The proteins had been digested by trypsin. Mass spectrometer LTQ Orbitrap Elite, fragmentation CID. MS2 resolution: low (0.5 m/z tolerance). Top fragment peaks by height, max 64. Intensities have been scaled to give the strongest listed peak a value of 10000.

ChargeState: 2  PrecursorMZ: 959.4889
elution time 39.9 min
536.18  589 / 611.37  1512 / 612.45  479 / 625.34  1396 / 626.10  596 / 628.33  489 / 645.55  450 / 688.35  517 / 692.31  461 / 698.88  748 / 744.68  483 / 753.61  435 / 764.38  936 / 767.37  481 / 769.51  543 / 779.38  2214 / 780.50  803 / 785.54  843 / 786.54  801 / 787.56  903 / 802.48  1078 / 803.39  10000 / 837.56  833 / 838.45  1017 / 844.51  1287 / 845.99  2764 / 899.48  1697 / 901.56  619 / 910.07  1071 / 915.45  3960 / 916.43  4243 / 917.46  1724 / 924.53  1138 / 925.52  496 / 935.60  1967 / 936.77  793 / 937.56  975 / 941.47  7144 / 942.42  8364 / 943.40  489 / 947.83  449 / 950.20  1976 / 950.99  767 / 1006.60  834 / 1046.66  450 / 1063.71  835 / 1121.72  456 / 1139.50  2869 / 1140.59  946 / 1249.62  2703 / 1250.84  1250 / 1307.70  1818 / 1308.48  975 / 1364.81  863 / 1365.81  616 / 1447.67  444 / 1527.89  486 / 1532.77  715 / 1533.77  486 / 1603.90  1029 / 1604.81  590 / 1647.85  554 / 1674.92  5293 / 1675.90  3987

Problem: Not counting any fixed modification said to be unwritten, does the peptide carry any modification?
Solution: No, there is none to report.

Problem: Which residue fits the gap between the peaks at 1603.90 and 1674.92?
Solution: The gap amounts to 71.02; the matching residue is alanine (A) at residue mass 71.04.

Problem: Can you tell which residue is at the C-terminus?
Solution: Lysine [K].

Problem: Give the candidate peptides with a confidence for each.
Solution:
  VQYYDWQRPAPQAAPK 0.99

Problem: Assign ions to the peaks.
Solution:
b4-H2O+: 536.18
y6+: 611.37
y6+ isotope: 612.45
y11++: 625.34
y13++: 764.38
y8+: 779.38
y8+ isotope: 780.50
b13++: 802.48
b6-NH3+: 838.45
y14++: 845.99
y15++: 910.07
y9+: 935.60
y9+ isotope: 936.77
y10-NH3+: 1046.66
y10+: 1063.71
b8-H2O+: 1121.72
b8+: 1139.50
b8+ isotope: 1140.59
y11+: 1249.62
b10+: 1307.70
y12+: 1364.81
y12+ isotope: 1365.81
y13+: 1527.89
b12+: 1532.77
b12+ isotope: 1533.77
b13+: 1603.90
b13+ isotope: 1604.81
b14+: 1674.92
b14+ isotope: 1675.90

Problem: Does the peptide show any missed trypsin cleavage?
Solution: No missed sites.

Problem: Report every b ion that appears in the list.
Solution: b8, b10, b12, b13 and b14.